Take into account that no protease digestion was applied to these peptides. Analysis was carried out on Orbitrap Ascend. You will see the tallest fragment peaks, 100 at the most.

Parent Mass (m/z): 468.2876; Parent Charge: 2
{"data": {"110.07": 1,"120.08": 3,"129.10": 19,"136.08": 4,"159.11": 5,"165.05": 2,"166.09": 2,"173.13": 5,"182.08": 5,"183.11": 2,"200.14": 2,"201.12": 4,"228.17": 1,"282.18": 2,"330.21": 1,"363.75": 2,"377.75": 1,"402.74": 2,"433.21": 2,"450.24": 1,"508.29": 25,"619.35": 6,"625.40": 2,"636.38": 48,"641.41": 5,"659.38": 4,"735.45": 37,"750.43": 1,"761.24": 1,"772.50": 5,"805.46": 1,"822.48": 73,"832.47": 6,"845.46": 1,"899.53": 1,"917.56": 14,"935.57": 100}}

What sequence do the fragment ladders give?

For precursor m/z 468.2876 and charge 2+: neutral mass 934.561 Da.

y-ion series, C-terminus onward, starting at 19.018 (water plus a proton):
y1 182.08: +163.06 = Y
y 508.29: +326.21 = a stretch of undetermined residues
y 636.38: +128.09 = K
y 735.45: +99.07 = V
y 822.48: +87.03 = S
Step from the final y ion to the whole peptide (MH+): 113.09 = L/I

With a proton (1.007) as the starting point, the b ladder from the N-terminus reads:
b2 201.12: +200.11 = maybe L/I + S, or T + V; order not shown
b 641.41: +440.29 = a stretch of undetermined residues
Mass difference, last b ion to MH+ minus H2O: 276.15 = maybe L/I + Y; order not shown

Across the two ladders, b 641.41 to the complement of y 508.29: 213.12 = maybe G + R, or N + V; order not shown
Across the two ladders, b 641.41 to the complement of y 182.08: 113.09 = L/I

Together the steps give LSVK[213.12]LY, with each open stretch written as its mass. Leu and Ile weigh the same, so both are written L.

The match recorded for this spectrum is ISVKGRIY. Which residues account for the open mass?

213.12 = GR (calculated 213.123)
Total: 934.560 Da calculated, 934.561 Da from the precursor.

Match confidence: 99%
Peak identities: 136.08 -> imm Y, 173.13 -> a2, 182.08 -> y1, 183.11 -> b2-H2O, 201.12 -> b2, 228.17 -> internal VK, 282.18 -> b3-H2O, 377.75 -> b7^2, 402.74 -> y7-H2O^2, 508.29 -> y4, 619.35 -> y5-NH3, 636.38 -> y5, 641.41 -> b6, 735.45 -> y6, 805.46 -> y7-NH3, 822.48 -> y7, 935.57 -> p